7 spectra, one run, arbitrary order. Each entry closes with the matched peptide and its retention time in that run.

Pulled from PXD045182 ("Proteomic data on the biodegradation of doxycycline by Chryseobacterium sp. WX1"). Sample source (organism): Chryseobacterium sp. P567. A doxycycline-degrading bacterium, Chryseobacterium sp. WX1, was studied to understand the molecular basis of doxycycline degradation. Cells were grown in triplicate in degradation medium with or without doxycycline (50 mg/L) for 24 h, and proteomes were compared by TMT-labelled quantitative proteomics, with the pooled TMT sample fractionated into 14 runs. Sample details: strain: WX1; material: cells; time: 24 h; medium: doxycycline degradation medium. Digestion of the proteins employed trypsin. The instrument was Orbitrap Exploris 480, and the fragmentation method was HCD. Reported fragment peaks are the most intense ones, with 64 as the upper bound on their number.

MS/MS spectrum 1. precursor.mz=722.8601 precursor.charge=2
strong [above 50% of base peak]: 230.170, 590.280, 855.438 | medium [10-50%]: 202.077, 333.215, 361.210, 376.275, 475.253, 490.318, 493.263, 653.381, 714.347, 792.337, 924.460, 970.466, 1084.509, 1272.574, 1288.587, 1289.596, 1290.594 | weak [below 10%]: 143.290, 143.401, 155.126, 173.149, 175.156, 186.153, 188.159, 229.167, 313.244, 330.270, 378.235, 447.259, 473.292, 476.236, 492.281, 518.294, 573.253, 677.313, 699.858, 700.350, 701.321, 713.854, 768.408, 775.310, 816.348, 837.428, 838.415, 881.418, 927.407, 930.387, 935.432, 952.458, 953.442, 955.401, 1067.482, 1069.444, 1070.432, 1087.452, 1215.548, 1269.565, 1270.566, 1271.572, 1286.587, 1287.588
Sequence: (tmt)-MNN(deam)SDYNK(tmt) (confident, 99%)
Peak assignments: {"230.170": "intact tag", "333.215": "a1", "361.210": "b1", "376.275": "y1", "447.259": "a2", "473.292": "y2-NH3", "475.253": "b2", "490.318": "y2", "573.253": "b3-NH3", "590.280": "b3", "653.381": "y3", "677.313": "b4", "713.854": "prec-H2O++", "714.347": "prec-NH3++", "768.408": "y4", "775.310": "b5-NH3", "792.337": "b5", "837.428": "y5-H2O", "838.415": "y5-NH3", "855.438": "y5", "927.407": "a6", "952.458": "y6-H2O", "953.442": "y6-NH3", "955.401": "b6", "970.466": "y6", "1067.482": "y7-NH3", "1069.444": "b7", "1084.509": "y7"}
RT (min): 17.9

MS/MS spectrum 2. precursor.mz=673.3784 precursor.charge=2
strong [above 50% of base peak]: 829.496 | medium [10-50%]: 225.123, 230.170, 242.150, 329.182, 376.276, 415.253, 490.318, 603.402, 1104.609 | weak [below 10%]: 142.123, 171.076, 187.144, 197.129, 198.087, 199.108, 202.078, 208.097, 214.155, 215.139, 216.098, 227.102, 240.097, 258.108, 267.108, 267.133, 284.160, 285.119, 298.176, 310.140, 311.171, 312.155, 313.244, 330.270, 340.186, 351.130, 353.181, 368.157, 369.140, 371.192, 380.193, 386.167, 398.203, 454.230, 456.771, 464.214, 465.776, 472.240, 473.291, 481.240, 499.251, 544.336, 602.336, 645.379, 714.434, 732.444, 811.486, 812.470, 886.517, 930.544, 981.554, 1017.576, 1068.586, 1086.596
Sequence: LQSSTPEINK(tmt) (confident, 99%)
Peak assignments: {"198.087": "internal-QS-H2O", "199.108": "internal-TP", "214.155": "a2", "216.098": "internal-QS", "225.123": "b2-NH3", "227.102": "internal-PE", "230.170": "intact tag", "242.150": "b2", "311.171": "b3-H2O", "312.155": "b3-NH3", "329.182": "b3", "340.186": "internal-PEI", "376.276": "y1", "398.203": "b4-H2O", "415.253": "y5++", "454.230": "internal-PEIN", "456.771": "y6-H2O++", "465.776": "y6++", "473.291": "y2-NH3", "490.318": "y2", "499.251": "b5-H2O", "603.402": "y3", "714.434": "y4-H2O", "732.444": "y4", "811.486": "y5-H2O", "812.470": "y5-NH3", "829.496": "y5", "930.544": "y6", "1017.576": "y7", "1086.596": "y8-H2O", "1104.609": "y8"}
RT (min): 18.0

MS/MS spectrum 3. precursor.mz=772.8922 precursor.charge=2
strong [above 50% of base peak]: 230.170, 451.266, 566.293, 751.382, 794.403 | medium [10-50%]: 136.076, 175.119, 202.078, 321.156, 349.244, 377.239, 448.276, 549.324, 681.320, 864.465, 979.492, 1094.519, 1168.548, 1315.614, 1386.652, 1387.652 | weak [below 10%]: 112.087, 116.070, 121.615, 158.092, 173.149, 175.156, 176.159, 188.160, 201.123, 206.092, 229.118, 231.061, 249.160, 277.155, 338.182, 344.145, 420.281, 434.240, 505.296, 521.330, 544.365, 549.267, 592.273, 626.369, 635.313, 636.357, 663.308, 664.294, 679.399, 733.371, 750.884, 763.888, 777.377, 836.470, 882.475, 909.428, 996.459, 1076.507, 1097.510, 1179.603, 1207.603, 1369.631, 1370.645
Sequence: (tmt)-FATSDLN(deam)DLYR (confident, 99%)
Peak assignments: {"112.087": "immonium R-NH3", "136.076": "immonium Y", "158.092": "y1-NH3", "175.119": "y1", "201.123": "internal-DL-CO", "229.118": "internal-DL", "230.170": "intact tag", "231.061": "internal-N(deam)D", "249.160": "internal-LY-CO", "277.155": "internal-LY", "321.156": "y2-NH3", "338.182": "y2", "344.145": "internal-DLN(deam)", "349.244": "a1", "377.239": "b1", "420.281": "a2", "434.240": "y3-NH3", "448.276": "b2", "451.266": "y3", "521.330": "a3", "549.324": "b3", "566.293": "y4", "636.357": "b4", "663.308": "y5-H2O", "664.294": "y5-NH3", "681.320": "y5", "733.371": "b5-H2O", "751.382": "b5", "763.888": "prec-H2O++", "777.377": "y6-NH3", "794.403": "y6", "836.470": "a6", "864.465": "b6", "909.428": "y7", "979.492": "b7", "996.459": "y8", "1076.507": "b8-H2O", "1094.519": "b8", "1097.510": "y9", "1168.548": "y10", "1179.603": "a9", "1207.603": "b9"}
RT (min): 31.4

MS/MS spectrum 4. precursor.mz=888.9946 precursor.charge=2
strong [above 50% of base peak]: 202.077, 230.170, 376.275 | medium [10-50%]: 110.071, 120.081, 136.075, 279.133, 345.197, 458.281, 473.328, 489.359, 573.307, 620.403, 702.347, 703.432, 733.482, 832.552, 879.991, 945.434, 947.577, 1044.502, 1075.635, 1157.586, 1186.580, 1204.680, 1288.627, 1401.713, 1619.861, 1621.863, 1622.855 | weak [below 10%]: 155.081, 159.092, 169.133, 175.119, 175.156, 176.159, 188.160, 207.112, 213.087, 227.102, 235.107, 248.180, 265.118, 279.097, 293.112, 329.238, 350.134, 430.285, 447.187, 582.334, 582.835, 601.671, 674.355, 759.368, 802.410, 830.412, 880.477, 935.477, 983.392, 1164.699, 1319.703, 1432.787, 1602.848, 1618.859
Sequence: (tmt)-DIDEGADVIMIK(tmt) (confident, 99%)
Peak assignments: {"230.170": "intact tag", "345.197": "b1", "376.275": "y1", "430.285": "a2", "458.281": "b2", "489.359": "y2", "573.307": "b3", "620.403": "y3", "674.355": "a4", "702.347": "b4", "733.482": "y4", "759.368": "b5", "802.410": "a6", "830.412": "b6", "832.552": "y5", "879.991": "prec-H2O++", "880.477": "prec-NH3++", "945.434": "b7", "947.577": "y6", "1044.502": "b8", "1075.635": "y8", "1157.586": "b9", "1204.680": "y9", "1288.627": "b10", "1319.703": "y10", "1401.713": "b11", "1432.787": "y11"}
RT (min): 36.6

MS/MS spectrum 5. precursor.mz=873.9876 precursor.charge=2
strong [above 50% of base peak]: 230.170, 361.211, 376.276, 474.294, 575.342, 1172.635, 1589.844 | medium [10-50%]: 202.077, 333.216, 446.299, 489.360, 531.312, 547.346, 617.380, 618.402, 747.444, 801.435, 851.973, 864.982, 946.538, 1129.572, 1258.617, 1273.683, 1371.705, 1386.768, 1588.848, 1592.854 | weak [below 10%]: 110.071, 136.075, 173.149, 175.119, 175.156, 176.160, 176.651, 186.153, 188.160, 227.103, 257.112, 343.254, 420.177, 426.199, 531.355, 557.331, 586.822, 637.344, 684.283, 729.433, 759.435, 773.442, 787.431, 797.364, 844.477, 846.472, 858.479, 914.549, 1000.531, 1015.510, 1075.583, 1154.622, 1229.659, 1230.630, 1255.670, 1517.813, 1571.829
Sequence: (tmt)-MITPEAQEEIK(tmt) (confident, 99%)
Peak assignments: {"227.103": "internal-PE", "230.170": "intact tag", "333.216": "a1", "361.211": "b1", "376.276": "y1", "426.199": "internal-PEAQ", "446.299": "a2", "474.294": "b2", "489.360": "y2", "547.346": "a3", "557.331": "b3-H2O", "575.342": "b3", "586.822": "y8++", "618.402": "y3", "637.344": "y9++", "684.283": "internal-PEAQEE", "729.433": "y4-H2O", "747.444": "y4", "773.442": "a5", "801.435": "b5", "858.479": "y5-NH3", "864.982": "prec-H2O++", "946.538": "y6", "1000.531": "b7", "1075.583": "y7", "1129.572": "b8", "1154.622": "y8-H2O", "1172.635": "y8", "1230.630": "a9", "1255.670": "y9-H2O", "1258.617": "b9", "1273.683": "y9", "1371.705": "b10", "1386.768": "y10"}
RT (min): 29.4

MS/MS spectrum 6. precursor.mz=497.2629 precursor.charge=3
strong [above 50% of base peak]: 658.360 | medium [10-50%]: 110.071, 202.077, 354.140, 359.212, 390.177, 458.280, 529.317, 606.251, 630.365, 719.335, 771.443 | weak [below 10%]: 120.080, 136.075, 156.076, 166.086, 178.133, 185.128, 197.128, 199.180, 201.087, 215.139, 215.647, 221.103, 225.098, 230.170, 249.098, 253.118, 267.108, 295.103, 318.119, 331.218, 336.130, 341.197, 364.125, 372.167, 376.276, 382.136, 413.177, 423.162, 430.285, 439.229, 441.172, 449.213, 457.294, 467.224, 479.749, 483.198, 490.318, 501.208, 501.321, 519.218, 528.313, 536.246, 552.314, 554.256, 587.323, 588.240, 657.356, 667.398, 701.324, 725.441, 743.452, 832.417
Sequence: (tmt)-EVAEILSEHSF (confident, 99%)
Peak assignments: {"110.071": "immonium H", "120.080": "immonium F", "166.086": "y1", "201.087": "internal-AE", "225.098": "internal-HS", "230.170": "intact tag", "249.098": "internal-EH-H2O", "253.118": "y2", "267.108": "internal-EH", "331.218": "a1", "336.130": "internal-SEH-H2O", "354.140": "internal-SEH", "359.212": "b1", "372.167": "y3-H2O", "390.177": "y3", "430.285": "a2", "441.172": "internal-SEHS", "458.280": "b2", "467.224": "internal-LSEH", "501.208": "y4-H2O", "501.321": "a3", "519.218": "y4", "529.317": "b3", "588.240": "y5-H2O", "606.251": "y5", "630.365": "a4", "658.360": "b4", "701.324": "y6-H2O", "719.335": "y6", "743.452": "a5", "771.443": "b5", "832.417": "y7"}
RT (min): 38.2

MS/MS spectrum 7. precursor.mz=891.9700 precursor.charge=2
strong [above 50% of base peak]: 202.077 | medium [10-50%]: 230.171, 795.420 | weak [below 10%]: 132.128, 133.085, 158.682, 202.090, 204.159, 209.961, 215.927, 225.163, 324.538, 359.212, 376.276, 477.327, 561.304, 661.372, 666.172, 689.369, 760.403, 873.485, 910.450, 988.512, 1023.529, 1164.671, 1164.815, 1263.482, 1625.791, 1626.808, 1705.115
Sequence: (tmt)-ETTQALN(deam)AC(cam)STK(tmt) (confident, 99%)
Peak assignments: {"230.171": "intact tag", "359.212": "b1", "376.276": "y1", "477.327": "y2", "561.304": "b3", "661.372": "a4", "689.369": "b4", "760.403": "b5", "795.420": "y5", "873.485": "b6", "910.450": "y6", "988.512": "b7", "1023.529": "y7"}
RT (min): 19.0